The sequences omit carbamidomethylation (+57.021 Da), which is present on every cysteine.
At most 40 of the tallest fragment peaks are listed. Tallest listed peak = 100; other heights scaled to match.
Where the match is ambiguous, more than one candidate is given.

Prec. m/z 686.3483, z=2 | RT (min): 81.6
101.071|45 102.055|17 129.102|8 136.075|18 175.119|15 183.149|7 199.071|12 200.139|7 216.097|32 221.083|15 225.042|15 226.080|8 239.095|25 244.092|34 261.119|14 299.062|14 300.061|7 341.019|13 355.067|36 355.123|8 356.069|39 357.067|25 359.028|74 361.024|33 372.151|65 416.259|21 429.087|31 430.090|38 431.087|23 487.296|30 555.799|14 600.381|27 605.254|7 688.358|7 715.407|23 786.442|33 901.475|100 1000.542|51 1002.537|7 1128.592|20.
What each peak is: nothing assigned
Hits: none found

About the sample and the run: Enzyme used for proteolysis: trypsin. Mass spectrometer Q Exactive HF, fragmentation HCD.